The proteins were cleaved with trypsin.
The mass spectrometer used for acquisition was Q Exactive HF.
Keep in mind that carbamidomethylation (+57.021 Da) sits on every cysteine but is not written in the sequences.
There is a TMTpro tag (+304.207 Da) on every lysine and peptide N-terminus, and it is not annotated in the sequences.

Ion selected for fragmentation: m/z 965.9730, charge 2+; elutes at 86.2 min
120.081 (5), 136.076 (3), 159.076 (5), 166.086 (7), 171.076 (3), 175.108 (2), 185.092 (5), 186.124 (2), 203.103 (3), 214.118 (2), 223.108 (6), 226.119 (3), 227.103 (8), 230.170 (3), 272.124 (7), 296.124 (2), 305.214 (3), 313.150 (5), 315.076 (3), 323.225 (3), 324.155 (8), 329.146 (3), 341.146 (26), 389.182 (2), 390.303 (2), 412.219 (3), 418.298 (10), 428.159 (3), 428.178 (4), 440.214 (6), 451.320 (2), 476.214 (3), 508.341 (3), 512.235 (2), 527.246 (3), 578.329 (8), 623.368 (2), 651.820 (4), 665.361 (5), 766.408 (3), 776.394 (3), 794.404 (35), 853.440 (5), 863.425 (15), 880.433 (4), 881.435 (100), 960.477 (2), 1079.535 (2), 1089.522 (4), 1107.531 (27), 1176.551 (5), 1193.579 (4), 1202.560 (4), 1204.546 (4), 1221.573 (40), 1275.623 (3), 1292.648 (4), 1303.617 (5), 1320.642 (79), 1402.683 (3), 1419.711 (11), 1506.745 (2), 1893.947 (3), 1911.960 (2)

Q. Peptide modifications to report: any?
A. None.

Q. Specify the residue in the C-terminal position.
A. The residue is phenylalanine (F).

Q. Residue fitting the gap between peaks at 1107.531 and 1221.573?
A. A residue mass of 114.043, that of asparagine (N), matches the observed gap of 114.042.

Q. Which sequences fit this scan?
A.
  LCSESPENVVSTTGF	confident

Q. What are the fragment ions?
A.
- 120.081: F immonium
- 159.076: TG internal
- 166.086: y1
- 175.108: TT-CO internal
- 185.092: SP internal
- 186.124: NV-CO internal
- 203.103: TT internal
- 214.118: NV internal
- 223.108: y2
- 227.103: PE internal
- 305.214: tag ion
- 324.155: y3
- 341.146: PEN internal
- 390.303: a1
- 418.298: b1
- 428.178: SPEN internal
- 440.214: PENV internal
- 512.235: y5
- 578.329: b2
- 665.361: b3
- 766.408: a4
- 776.394: b4-H2O
- 794.404: b4
- 853.440: a5
- 863.425: b5-H2O
- 881.435: b5
- 960.477: b6-H2O
- 1079.535: a7
- 1089.522: b7-H2O
- 1107.531: b7
- 1193.579: a8
- 1204.546: b8-NH3
- 1221.573: b8
- 1292.648: a9
- 1303.617: b9-NH3
- 1320.642: b9
- 1402.683: b10-NH3
- 1419.711: b10
- 1506.745: b11

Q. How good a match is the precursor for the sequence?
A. The error is 0.0 ppm relative to the theoretical m/z of 965.9730.

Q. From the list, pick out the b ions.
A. b1, b2, b3, b4, b5, b7, b8, b9, b10 and b11.